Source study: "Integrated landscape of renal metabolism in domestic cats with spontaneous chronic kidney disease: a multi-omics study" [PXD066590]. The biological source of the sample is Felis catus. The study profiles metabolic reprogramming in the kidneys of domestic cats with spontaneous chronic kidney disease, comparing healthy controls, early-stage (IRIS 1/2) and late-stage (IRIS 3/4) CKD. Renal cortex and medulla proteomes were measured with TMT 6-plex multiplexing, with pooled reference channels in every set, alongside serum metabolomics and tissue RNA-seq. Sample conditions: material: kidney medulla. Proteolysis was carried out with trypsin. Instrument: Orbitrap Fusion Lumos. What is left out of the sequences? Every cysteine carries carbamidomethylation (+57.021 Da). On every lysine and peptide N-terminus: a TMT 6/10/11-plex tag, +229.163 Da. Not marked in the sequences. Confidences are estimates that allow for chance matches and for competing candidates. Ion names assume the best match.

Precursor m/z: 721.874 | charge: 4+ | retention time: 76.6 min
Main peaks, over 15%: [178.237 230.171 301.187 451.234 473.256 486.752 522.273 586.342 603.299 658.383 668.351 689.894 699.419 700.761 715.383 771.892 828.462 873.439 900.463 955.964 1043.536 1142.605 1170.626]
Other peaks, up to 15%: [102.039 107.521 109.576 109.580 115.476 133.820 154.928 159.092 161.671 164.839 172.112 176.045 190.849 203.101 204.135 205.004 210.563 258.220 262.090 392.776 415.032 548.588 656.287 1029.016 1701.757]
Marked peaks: b8 1142.605 | y15++ 900.463 | b3 586.342 | y4 603.299 | b2 473.256 | b5 828.462 | b4 699.419 | y12++ 771.892 | intact tag 230.171 | y16-NH3++ 955.964 | y17++ 1029.016
First choice: ENLLEEQGSIAVRQEQIDHQYR
Posterior probability: 90%
Molecular formula: C120[13C]4H199N36[15N]O42; Bonds covered: 8 of 21; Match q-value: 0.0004; Species: Felis catus; Observed mass: 2883.467 Da